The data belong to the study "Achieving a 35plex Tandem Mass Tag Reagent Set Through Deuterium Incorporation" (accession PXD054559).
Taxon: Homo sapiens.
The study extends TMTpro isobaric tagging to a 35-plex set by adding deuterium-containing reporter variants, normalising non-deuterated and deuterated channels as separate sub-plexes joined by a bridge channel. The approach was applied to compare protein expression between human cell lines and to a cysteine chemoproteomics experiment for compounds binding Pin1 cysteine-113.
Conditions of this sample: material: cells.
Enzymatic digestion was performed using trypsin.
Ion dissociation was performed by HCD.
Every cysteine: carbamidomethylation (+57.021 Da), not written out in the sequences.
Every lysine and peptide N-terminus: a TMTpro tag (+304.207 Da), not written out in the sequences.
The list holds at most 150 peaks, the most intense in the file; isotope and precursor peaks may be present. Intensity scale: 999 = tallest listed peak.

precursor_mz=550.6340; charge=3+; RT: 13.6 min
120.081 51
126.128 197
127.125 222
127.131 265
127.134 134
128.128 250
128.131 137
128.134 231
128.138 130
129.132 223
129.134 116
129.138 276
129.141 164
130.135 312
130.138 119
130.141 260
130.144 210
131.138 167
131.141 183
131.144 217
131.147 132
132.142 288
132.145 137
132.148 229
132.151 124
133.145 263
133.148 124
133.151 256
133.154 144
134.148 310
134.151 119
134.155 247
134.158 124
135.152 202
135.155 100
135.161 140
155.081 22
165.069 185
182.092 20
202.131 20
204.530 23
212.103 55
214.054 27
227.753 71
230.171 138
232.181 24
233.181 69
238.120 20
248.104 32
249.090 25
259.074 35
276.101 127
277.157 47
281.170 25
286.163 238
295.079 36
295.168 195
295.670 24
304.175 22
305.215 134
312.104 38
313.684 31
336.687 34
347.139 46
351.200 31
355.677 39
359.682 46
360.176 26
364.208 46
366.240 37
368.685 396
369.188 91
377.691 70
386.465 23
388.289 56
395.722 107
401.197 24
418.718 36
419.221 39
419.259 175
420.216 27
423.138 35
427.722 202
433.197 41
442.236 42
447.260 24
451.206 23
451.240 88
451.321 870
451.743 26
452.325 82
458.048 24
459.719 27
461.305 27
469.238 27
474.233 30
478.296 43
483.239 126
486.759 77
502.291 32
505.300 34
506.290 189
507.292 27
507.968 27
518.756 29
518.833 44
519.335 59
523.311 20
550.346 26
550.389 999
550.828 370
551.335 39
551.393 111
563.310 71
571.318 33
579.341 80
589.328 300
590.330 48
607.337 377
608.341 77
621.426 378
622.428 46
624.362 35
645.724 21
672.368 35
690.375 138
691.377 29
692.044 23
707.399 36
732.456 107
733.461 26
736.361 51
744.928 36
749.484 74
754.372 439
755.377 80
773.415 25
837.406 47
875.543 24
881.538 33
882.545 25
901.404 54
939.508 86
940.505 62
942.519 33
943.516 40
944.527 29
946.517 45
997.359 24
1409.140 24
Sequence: NSTM[Oxidation]M[Oxidation]QAVK
Reliability: 0.99
Lower-ranked matches: none
Modified residues: oxidation on M4 and oxidation on M5 | Chemical formula: C56[13C]14H122N14[15N]4O22S2 | Explained intensity: 64% | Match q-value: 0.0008 | Protein's organism: Homo sapiens
Ions assigned: {"451.321": "y1 +K", "621.426": "y3 +AV", "749.484": "y4 +Q", "419.259": "b1 +N", "506.290": "b2 +S", "607.337": "b3 +T", "754.372": "b4 +M[Oxidation]", "901.404": "b5 +M[Oxidation]", "732.456": "y4-17", "589.328": "b3-18", "690.375": "b4-64", "736.361": "b4-18", "837.406": "b5-64", "478.296": "a2", "579.341": "a3", "347.139": "internal M[Oxidation]QA", "423.138": "internal M[Oxidation]M[Oxidation]Q", "305.215": "cleaved tag", "126.128": "reporter", "127.125": "reporter", "127.131": "reporter", "127.134": "reporter", "128.128": "reporter", "128.131": "reporter", "128.134": "reporter", "128.138": "reporter", "129.132": "reporter", "129.134": "reporter", "129.138": "reporter", "129.141": "reporter", "130.135": "reporter", "130.138": "reporter", "130.141": "reporter", "130.144": "reporter", "131.138": "reporter", "131.141": "reporter", "131.144": "reporter", "131.147": "reporter", "132.142": "reporter", "132.145": "reporter", "132.148": "reporter", "132.151": "reporter", "133.145": "reporter", "133.148": "reporter", "133.151": "reporter", "133.154": "reporter", "134.148": "reporter", "134.151": "reporter", "134.155": "reporter", "134.158": "reporter", "135.152": "reporter", "135.155": "reporter", "135.161": "reporter", "452.325": "y1 iso1", "507.292": "b2 iso1", "590.330": "b3-18 iso1", "608.341": "b3 iso1", "622.428": "y3 iso1", "691.377": "b4-64 iso1", "733.461": "y4-17 iso1", "755.377": "b4 iso1"}